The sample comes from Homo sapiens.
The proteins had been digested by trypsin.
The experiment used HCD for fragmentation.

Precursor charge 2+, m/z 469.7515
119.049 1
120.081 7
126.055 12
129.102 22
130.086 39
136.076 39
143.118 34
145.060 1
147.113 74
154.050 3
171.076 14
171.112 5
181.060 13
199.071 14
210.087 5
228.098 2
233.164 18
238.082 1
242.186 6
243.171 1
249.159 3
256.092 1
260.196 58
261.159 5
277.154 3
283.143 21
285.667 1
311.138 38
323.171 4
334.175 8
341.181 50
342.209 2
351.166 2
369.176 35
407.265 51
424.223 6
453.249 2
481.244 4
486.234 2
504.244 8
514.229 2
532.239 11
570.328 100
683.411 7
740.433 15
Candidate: (-17.03)-QSGLYFIK
ID confidence: confident, 99%
Lower-ranked matches: none
Monoisotopic mass: 937.4909 Da | Bond coverage: 6 of 7 | Source protein: Fibrinogen gamma chain (FGG, P02679) | Residues: 189-196 | Observed mass: 937.488 Da
Matched peaks: 570.328: y4; 147.113: y1; 260.196: y2; 407.265: y3; 341.181: a4; 136.076: Imm-Y; 130.086: y1-NH3; 311.138: internal-YF; 369.176: b4; 143.118: internal-GL-CO; 129.102: y1-H2O; 283.143: internal-YF-CO; 233.164: internal-FI-CO; 740.433: y6; 199.071: b2; 171.076: a2; 181.060: b2-H2O; 532.239: b5; 504.244: a5; 334.175: internal-GLY; 120.081: Imm-F; 683.411: y5; 242.186: y2-H2O; 424.223: internal-LYF; 171.112: internal-GL; 261.159: internal-FI; 481.244: internal-GLYF; 277.154: y4-NH3²⁺; 342.209: y5²⁺; 351.166: b4-H2O; 514.229: b5-H2O; 228.098: a3; 145.060: internal-SG; 285.667: y4²⁺; 256.092: b3; 238.082: b3-H2O; 243.171: y2-NH3